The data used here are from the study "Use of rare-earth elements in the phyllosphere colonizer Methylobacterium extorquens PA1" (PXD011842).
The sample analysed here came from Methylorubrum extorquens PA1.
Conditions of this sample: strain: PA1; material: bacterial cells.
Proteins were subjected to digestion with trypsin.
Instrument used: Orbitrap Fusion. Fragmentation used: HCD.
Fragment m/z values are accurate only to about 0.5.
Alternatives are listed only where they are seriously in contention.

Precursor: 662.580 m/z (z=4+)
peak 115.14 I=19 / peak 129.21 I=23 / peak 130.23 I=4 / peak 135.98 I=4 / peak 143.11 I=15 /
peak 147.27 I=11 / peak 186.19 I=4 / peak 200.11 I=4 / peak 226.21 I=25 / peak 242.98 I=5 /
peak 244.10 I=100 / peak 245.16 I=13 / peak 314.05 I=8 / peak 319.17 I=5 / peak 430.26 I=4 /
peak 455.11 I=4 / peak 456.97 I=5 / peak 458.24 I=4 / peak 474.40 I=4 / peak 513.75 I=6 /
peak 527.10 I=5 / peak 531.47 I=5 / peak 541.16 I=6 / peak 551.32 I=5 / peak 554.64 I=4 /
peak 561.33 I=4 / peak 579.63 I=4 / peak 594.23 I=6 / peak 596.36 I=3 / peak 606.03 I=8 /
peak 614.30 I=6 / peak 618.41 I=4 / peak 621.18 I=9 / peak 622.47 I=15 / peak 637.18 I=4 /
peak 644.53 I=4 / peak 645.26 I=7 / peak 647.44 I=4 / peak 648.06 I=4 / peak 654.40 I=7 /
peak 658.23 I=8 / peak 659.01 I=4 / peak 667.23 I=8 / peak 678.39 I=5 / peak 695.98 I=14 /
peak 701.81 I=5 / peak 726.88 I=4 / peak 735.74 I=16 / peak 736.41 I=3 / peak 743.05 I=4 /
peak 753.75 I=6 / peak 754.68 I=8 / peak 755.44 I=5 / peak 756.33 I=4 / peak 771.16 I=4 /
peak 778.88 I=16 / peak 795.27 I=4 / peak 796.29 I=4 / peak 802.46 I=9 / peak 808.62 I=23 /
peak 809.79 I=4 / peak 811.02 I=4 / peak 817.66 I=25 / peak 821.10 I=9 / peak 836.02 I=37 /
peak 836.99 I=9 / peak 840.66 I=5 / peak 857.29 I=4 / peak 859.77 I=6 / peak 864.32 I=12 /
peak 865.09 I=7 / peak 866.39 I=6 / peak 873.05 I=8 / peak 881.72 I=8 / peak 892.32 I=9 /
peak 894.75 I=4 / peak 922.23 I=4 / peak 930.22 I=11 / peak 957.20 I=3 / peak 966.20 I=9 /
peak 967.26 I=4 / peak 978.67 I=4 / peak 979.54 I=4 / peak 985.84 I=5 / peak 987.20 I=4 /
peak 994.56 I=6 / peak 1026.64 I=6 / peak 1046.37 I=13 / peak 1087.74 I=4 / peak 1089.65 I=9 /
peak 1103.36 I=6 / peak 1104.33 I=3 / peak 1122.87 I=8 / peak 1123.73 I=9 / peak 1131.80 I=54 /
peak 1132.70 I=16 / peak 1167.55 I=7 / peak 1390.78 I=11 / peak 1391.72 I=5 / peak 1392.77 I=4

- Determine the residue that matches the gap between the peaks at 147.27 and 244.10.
  It works out to 96.83, which fits proline (P) (residue mass 97.05).

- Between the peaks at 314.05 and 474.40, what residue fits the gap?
  The difference is 160.35, which corresponds to cysteine (C) with carbamidomethylation, residue mass 160.03.

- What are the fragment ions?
  147.27,y1 +K
244.10,y2 +P
978.67,y9
667.23,y12++ +PEK
817.66,y15++ +PGF
881.72,y16++ +K
930.22,y17++ +P
994.56,y18++ +E
1087.74,y19++ +W
778.88,y20+++ +C(cam)
143.11,b2 +AA
200.11,b3 +G
314.05,b4 +N
474.40,b5 +C(cam)
892.32,b16++
802.46,b22+++
129.21,y1-H2O
226.21,y2-H2O
1089.65,y10-NH3
808.62,y15-H2O++
115.14,a2
135.98,imm Y

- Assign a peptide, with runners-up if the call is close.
  * AAGNC(cam)WEPKPGFPEKIAGSKYDPK: high, 99%

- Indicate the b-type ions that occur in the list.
  b2, b3, b4, b5, b16 and b22.